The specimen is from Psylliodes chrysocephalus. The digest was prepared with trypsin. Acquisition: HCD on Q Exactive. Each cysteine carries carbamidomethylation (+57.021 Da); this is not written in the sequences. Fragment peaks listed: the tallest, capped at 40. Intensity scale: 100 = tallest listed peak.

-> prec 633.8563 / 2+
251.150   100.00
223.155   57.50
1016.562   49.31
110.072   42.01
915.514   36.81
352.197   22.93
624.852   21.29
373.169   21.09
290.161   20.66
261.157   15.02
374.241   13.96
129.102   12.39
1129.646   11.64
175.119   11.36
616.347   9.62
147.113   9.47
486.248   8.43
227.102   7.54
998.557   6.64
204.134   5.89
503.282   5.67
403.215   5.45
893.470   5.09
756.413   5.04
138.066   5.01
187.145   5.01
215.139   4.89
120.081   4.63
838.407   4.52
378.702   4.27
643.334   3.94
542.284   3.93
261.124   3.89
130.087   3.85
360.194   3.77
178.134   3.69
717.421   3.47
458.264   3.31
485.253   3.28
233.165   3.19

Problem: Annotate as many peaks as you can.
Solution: 147.113 = y1 +K, 204.134 = y2 +G, 261.157 = y3 +G, 374.241 = y4 +L, 503.282 = y5 +E, 717.421 = y7 +TL, 915.514 = y9 +PT, 458.264 = y9++, 1016.562 = y10 +T, 1129.646 = y11 +L, 251.150 = b2 +HL, 352.197 = b3 +T, 893.470 = b8, 129.102 = y1-H2O, 130.087 = y1-NH3, 998.557 = y10-H2O, 223.155 = a2, 624.852 = prec-H2O++, 187.145 = internal LT-CO, 215.139 = internal LT, 542.284 = internal PTTLE, 110.072 = H immonium

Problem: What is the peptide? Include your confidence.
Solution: HLTPTTLELGGK
Confidence in the match: secure

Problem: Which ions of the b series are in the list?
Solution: b2, b3 and b8.

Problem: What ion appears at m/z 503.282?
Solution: The identity of the m/z 503.282 peak is y5: the last 5 residues (ELGGK), charge 1+.